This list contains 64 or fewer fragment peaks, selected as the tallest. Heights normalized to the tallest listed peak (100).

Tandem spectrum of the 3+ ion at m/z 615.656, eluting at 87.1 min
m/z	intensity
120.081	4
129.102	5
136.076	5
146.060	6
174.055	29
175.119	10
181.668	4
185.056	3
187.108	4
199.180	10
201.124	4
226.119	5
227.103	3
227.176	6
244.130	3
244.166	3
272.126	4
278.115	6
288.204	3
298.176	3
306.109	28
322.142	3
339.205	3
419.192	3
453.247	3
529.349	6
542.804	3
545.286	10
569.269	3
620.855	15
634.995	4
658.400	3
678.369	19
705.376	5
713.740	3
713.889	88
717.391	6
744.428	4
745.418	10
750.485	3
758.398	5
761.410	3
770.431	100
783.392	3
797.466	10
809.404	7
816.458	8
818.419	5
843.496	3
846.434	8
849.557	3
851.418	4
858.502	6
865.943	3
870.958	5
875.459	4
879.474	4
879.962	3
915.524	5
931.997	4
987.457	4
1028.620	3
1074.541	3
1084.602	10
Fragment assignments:
mz,ion
175.119,y1+ +R
288.204,y2+ +L
529.349,y4+ +QL
745.418,y6+ +SE
858.502,y7+ +I
1084.602,y9+ +PE
542.804,y9++
620.855,y10++ +R
678.369,y11++ +D
713.889,y12++ +A
770.431,y13++ +I
879.474,y14++ +W(+31.99)
306.109,b2+ +SW(+31.99)
419.192,b3+ +I
987.457,b8+
705.376,y12-NH3++
870.958,y14-NH3++
278.115,a2+
199.180,int. LL-CO
201.124,int. IS
227.103,int. PE
227.176,int. LL
Best hit: SW(+31.99)IADRPEISEQLLR
Reliability: probable, 90%
Alternatives: none
Modified residues: dioxidation on W2
Monoisotopic mass: 1843.9428 Da
Explained intensity: 63%
Bonds covered: 11 of 14
From protein: CRP-like cAMP-activated global transcriptional regulator (crp, P9WMH3)
Residues: 111-125
Neutral mass: 1843.946 Da
Stretches of unproven order: P7-E8, S10-E11, Q12-L13

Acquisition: The sample is from Mycobacterium tuberculosis H37Rv. The digestion used trypsin. The instrument used was Orbitrap Eclipse.